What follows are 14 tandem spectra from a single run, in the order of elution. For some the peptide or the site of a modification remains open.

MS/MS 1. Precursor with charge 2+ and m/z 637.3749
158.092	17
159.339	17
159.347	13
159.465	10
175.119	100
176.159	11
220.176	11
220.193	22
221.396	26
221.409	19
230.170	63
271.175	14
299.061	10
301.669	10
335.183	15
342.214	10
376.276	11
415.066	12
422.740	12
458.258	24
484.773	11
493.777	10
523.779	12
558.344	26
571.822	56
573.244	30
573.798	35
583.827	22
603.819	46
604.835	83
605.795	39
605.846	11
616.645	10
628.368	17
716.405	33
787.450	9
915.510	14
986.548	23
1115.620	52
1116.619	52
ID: [TMT6plex]-KAESAAGAALR (confidence 0.85)
Elemental formula: C51[13C]4H97N16[15N]O17
Protein: Malonyl CoA-acyl carrier protein transacylase (E8L03_00730, A0ABX6NAB1)
Protein positions: 38-48
Taxon: Oceanidesulfovibrio marinus
Peak annotations: 158.092 [y1-NH3], 175.119 [y1], 230.170 [tag ion], 271.175 [y2-NH3], 342.214 [y3-NH3], 422.740 [b7²⁺], 458.258 [b8²⁺], 484.773 [b9-H2O²⁺], 493.777 [b9²⁺], 558.344 [b3], 628.368 [p-H2O²⁺], 787.450 [b6], 915.510 [b8], 986.548 [b9]

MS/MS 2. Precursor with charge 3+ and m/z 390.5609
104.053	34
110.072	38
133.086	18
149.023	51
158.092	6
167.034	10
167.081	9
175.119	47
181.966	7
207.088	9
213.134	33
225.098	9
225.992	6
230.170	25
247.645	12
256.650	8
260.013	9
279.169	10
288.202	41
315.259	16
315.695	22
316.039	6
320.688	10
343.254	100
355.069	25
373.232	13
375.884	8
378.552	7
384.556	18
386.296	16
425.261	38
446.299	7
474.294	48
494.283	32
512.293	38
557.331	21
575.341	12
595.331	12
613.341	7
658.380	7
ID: [TMT6plex]-LMT[Dehydrated]TSHIR (confidence 0.60); or [TMT6plex]-LMTT[Dehydrated]SHIR (confidence 0.20); or [TMT6plex]-LMTTS[Dehydrated]HIR (confidence 0.10)
These differ only in where the modification sits.
Protein: Dissimilatory-type sulfite reductase subunit beta (dsrB, A0A6P1ZKV4)
Protein positions: 72-79
Taxon: Oceanidesulfovibrio marinus
Peak annotations, taking the likeliest candidate: 104.053 [immonium M], 110.072 [immonium H], 158.092 [y1-NH3], 175.119 [y1], 207.088 [internal-SH-H2O], 213.134 [y3²⁺], 225.098 [internal-SH], 230.170 [tag ion], 247.645 [y4-H2O²⁺], 256.650 [y4²⁺], 288.202 [y2], 315.259 [a1], 343.254 [b1], 384.556 [p-H2O³⁺], 425.261 [y3], 446.299 [a2], 474.294 [b2], 494.283 [y4-H2O], 512.293 [y4], 557.331 [b3], 595.331 [y5-H2O], 613.341 [y5], 658.380 [b4]

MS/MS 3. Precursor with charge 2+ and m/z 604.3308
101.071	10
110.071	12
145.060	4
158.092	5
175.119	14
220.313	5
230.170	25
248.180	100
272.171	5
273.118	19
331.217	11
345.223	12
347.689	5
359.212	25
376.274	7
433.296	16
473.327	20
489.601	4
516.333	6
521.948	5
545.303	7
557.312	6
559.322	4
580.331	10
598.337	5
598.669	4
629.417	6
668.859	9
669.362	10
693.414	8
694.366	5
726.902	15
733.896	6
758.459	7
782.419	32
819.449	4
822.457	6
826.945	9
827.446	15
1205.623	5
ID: SGQIELM[Oxidation]GK[TMT6plex] (confidence 0.90)
Elemental formula: C48[13C]4H91N12[15N]O17S
Protein: Homocysteine biosynthesis enzyme sulfur-incorporation domain-containing protein (DQK91_03270, A0A6P1ZK58)
Protein positions: 353-361
Taxon: Oceanidesulfovibrio marinus
Peak annotations: 101.071 [immonium Q], 145.060 [b2], 230.170 [tag ion], 273.118 [b3], 376.274 [y1], 433.296 [y2], 516.333 [y3-CH4SO], 580.331 [y3], 629.417 [y4-CH4SO], 693.414 [y4], 758.459 [y5-CH4SO], 822.457 [y5]

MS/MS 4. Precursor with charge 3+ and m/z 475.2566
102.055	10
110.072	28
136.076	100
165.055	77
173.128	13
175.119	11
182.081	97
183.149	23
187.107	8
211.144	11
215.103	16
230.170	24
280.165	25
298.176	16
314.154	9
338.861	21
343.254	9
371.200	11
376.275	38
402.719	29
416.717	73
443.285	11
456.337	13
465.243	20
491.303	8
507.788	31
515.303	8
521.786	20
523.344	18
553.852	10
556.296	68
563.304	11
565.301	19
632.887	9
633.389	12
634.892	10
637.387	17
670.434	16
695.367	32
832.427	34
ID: [TMT6plex]-HNVDHPISLY (confidence 0.99)
Elemental formula: C62[13C]4H99N16[15N]O18
Peak annotations: 110.072 [immonium H], 136.076 [immonium Y], 182.081 [y1], 183.149 [internal-PI-CO], 187.107 [internal-VD-CO], 211.144 [internal-PI], 215.103 [internal-VD], 230.170 [tag ion], 280.165 [internal-PIS-H2O], 298.176 [internal-PIS], 416.717 [b5²⁺], 465.243 [b6²⁺], 521.786 [b7²⁺], 556.296 [b8-H2O²⁺], 565.301 [b8²⁺], 695.367 [b4], 832.427 [b5]

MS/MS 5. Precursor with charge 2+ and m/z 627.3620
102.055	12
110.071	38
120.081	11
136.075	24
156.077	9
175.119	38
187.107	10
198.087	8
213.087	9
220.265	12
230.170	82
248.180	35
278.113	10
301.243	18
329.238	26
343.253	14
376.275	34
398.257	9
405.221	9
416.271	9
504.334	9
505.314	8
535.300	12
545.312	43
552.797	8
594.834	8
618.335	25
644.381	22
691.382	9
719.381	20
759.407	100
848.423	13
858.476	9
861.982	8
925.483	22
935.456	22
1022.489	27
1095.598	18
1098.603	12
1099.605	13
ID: [TMT6plex]-VSFGQ[Deamidated]EK[TMT6plex] (confidence 0.98)
Elemental formula: C51[13C]8H94N10[15N]2O17
Protein: Large ribosomal subunit protein uL1 (rplA, A0A6P1ZIH1)
Protein positions: 177-183
Taxon: Oceanidesulfovibrio marinus
Peak annotations: 102.055 [immonium E], 120.081 [immonium F], 230.170 [tag ion], 301.243 [a1], 329.238 [b1], 376.275 [y1], 398.257 [b2-H2O], 416.271 [b2], 505.314 [y2], 691.382 [y4], 925.483 [y6]

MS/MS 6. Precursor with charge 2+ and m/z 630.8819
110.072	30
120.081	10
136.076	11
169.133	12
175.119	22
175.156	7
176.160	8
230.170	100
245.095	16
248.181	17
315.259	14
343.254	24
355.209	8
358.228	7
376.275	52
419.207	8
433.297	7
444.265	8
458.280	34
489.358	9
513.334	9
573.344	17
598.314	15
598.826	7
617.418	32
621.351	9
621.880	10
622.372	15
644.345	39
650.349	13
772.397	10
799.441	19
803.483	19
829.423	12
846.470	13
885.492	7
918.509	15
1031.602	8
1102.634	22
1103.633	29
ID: [TMT6plex]-IDADQLK[TMT6plex] (confidence 0.95)
Elemental formula: C50[13C]8H99N11[15N]2O17
Protein: Glucose-1-phosphate thymidylyltransferase (rfbA, A0A6P1ZM82)
Protein positions: 261-267
Taxon: Oceanidesulfovibrio marinus
Peak annotations: 230.170 [tag ion], 315.259 [a1], 343.254 [b1], 376.275 [y1], 458.280 [b2], 489.358 [y2], 617.418 [y3], 621.880 [p-H2O²⁺], 622.372 [p-NH3²⁺], 644.345 [b4], 772.397 [b5], 803.483 [y5], 885.492 [b6], 918.509 [y6]

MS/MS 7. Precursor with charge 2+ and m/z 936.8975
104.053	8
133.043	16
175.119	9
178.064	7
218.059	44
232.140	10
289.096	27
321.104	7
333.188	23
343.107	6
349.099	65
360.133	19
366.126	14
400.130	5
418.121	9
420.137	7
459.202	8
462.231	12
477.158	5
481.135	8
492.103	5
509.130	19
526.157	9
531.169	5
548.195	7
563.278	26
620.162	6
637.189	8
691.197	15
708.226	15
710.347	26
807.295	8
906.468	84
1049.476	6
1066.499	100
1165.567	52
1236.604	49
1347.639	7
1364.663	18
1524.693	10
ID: C[Carbamidomethyl]GMC[Carbamidomethyl]QAVC[Carbamidomethyl]PVFTETGR (confidence 0.99)
Elemental formula: C75H121N23O25S4
Protein: Glycolate oxidase iron-sulfur subunit (DQK91_10495, A0A6P1ZFR7)
Protein positions: 24-39
Taxon: Oceanidesulfovibrio marinus
Peak annotations: 104.053 [immonium M], 133.043 [a1], 175.119 [y1], 218.059 [b2], 232.140 [y2], 289.096 [internal-C[Carbamidomethyl]Q], 321.104 [a3], 333.188 [y3], 349.099 [b3], 360.133 [internal-C[Carbamidomethyl]QA], 420.137 [internal-MC[Carbamidomethyl]Q], 459.202 [internal-C[Carbamidomethyl]QAV], 462.231 [y4], 477.158 [internal-GMC[Carbamidomethyl]Q], 481.135 [a4], 509.130 [b4], 563.278 [y5], 620.162 [b5-NH3], 637.189 [b5], 691.197 [b6-NH3], 708.226 [b6], 710.347 [y6], 807.295 [b7], 906.468 [y8], 1049.476 [y9-NH3], 1066.499 [y9], 1165.567 [y10], 1236.604 [y11], 1347.639 [y12-NH3], 1364.663 [y12], 1524.693 [y13]

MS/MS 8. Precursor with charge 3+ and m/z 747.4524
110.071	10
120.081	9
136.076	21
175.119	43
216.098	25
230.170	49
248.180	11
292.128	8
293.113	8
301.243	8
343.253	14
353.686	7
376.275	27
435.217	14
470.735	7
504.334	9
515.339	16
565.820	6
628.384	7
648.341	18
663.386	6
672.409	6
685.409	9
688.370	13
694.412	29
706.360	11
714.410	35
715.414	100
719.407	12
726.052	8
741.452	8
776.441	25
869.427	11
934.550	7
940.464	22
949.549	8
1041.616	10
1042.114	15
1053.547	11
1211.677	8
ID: [TMT6plex]-LLSEK[TMT6plex]PENITVGQVVR (confidence 0.85)
Elemental formula: C94[13C]8H176N24[15N]2O29
Protein: RrF2 family transcriptional regulator (DQK91_01770, A0A6P1ZN03)
Protein positions: 66-81
Taxon: Oceanidesulfovibrio marinus
Peak annotations: 175.119 [y1], 230.170 [tag ion], 343.253 [b1], 515.339 [b5²⁺], 628.384 [b7²⁺], 672.409 [b4], 685.409 [b8²⁺], 741.452 [p-H2O³⁺], 934.550 [b13²⁺], 949.549 [y15²⁺], 1211.677 [y11]

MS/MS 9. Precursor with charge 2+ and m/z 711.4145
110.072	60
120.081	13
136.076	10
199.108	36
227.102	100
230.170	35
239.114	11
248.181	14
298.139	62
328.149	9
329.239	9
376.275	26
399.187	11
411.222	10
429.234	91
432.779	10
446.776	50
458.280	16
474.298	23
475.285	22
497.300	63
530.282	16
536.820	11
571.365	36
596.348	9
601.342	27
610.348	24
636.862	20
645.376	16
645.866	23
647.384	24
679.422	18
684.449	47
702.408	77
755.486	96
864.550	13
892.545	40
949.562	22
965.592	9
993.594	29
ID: [TMT6plex]-VELLAHTPEAL (confidence 0.99)
Elemental formula: C62[13C]4H109N14[15N]O19
Protein: Flavin-dependent thymidylate synthase (thyX, A0A6P1ZKV8)
Protein positions: 8-18
Taxon: Oceanidesulfovibrio marinus
Peak annotations: 110.072 [immonium H], 199.108 [internal-TP], 227.102 [internal-PE], 230.170 [tag ion], 239.114 [internal-HT], 298.139 [internal-PEA], 328.149 [internal-TPE], 329.239 [b1], 399.187 [internal-TPEA], 411.222 [y4-H2O], 429.234 [y4], 446.776 [b6²⁺], 458.280 [b2], 497.300 [b7²⁺], 530.282 [y5], 536.820 [b8-H2O²⁺], 571.365 [b3], 601.342 [b9-H2O²⁺], 610.348 [b9²⁺], 636.862 [b10-H2O²⁺], 645.866 [b10²⁺], 684.449 [b4], 702.408 [p-H2O²⁺], 755.486 [b5], 864.550 [a6], 892.545 [b6], 965.592 [a7], 993.594 [b7]

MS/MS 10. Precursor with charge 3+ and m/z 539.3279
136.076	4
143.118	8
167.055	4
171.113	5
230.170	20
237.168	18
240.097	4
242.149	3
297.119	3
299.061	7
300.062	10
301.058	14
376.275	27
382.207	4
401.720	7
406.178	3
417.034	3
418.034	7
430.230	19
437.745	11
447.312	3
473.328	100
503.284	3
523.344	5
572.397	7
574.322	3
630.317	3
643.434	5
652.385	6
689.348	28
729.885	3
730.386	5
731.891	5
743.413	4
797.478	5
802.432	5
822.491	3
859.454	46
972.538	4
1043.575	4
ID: [TMT6plex]-AAMADIGLAVPK[TMT6plex] as its M+1 isotope (confidence 0.99)
Elemental formula: C67[13C]8H129N15[15N]2O19S
Protein: Carbamoyl phosphate synthase large chain (carB, A0ABX6NID7)
Protein positions: 134-145
Taxon: Oceanidesulfovibrio marinus
Peak annotations: 143.118 [internal-IG-CO], 171.113 [internal-IG], 230.170 [tag ion], 237.168 [y2²⁺], 242.149 [internal-GLA], 376.275 [y1], 473.328 [y2], 503.284 [b3], 572.397 [y3], 574.322 [b4], 643.434 [y4], 689.348 [b5], 802.432 [b6], 859.454 [b7], 972.538 [b8], 1043.575 [b9]

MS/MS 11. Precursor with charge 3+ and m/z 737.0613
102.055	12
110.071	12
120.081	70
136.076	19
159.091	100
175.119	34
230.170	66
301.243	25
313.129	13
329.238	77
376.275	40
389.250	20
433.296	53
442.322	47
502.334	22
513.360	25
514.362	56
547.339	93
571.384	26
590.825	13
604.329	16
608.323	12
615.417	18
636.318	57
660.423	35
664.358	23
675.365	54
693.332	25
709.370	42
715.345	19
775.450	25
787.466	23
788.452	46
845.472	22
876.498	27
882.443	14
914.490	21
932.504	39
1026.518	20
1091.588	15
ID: [TMT6plex]-STWAIGSWGSATDINGK[TMT6plex] (confidence 0.99)
Elemental formula: C93[13C]8H155N23[15N]2O30
Protein: Membrane protein insertase YidC (yidC, A0A6P1ZLU5)
Protein positions: 132-148
Taxon: Oceanidesulfovibrio marinus
Peak annotations: 159.091 [immonium W], 230.170 [tag ion], 376.275 [y1], 433.296 [y2], 547.339 [y3], 604.329 [b3], 660.423 [y4], 675.365 [b4], 775.450 [y5], 788.452 [b5], 845.472 [b6], 876.498 [y6], 914.490 [b7-H2O], 932.504 [b7], 1091.588 [y9]

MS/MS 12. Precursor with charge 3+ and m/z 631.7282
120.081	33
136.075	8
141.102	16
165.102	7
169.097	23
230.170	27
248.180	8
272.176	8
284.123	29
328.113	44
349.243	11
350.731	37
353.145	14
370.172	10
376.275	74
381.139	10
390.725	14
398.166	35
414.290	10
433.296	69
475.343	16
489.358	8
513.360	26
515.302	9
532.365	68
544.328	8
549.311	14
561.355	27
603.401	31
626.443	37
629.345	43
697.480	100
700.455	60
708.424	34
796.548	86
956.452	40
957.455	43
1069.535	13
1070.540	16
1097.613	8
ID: [TMT6plex]-ALVLAVPADNPAGVK[TMT6plex] (confidence 0.90)
Elemental formula: C81[13C]8H151N19[15N]2O23
Protein: Molybdate ABC transporter substrate-binding protein (modA, A0A6P1ZHP4)
Protein positions: 109-123
Taxon: Oceanidesulfovibrio marinus
Peak annotations: 141.102 [internal-PA-CO], 169.097 [internal-PA], 230.170 [tag ion], 284.123 [internal-PAD], 350.731 [y5²⁺], 376.275 [y1], 398.166 [internal-PADN], 414.290 [b2], 475.343 [y2], 513.360 [b3], 532.365 [y3], 549.311 [y9²⁺], 603.401 [y4], 626.443 [b4], 697.480 [b5], 700.455 [y5], 796.548 [b6], 1097.613 [y9]

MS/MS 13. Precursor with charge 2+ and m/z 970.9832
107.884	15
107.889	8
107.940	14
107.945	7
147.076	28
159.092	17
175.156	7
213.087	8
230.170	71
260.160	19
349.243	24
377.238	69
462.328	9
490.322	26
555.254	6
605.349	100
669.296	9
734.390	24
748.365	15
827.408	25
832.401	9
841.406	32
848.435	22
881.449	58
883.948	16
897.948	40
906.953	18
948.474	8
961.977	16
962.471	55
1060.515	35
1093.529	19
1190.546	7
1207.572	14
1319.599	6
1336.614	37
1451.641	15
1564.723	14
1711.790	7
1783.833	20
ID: unidentified

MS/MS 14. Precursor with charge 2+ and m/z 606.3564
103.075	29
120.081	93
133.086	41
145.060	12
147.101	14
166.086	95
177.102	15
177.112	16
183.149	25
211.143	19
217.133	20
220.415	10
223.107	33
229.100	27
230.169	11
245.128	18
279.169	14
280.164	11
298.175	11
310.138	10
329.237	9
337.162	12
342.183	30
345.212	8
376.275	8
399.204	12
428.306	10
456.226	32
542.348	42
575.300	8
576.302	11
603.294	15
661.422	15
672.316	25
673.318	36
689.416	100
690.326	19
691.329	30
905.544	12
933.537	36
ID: [TMT6plex]-VVNFPFLF (confidence 0.99)
Elemental formula: C60[13C]4H91N10[15N]O12
Peak annotations: 120.081 [immonium F], 166.086 [y1], 217.133 [internal-FP-CO], 230.169 [tag ion], 245.128 [internal-FP], 279.169 [y2], 329.237 [b1], 428.306 [b2], 542.348 [b3], 661.422 [a4], 689.416 [b4], 905.544 [a6], 933.537 [b6]

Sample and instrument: The sample under study is from Oceanidesulfovibrio marinus. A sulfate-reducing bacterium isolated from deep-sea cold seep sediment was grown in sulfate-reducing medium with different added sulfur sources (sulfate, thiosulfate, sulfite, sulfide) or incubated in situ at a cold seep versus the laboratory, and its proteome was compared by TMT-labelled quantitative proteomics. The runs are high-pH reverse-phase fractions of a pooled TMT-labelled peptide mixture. The sample: run type: fraction series; strain: CS1; material: cells. For digestion, trypsin was used. Acquired on Q Exactive Plus with HCD.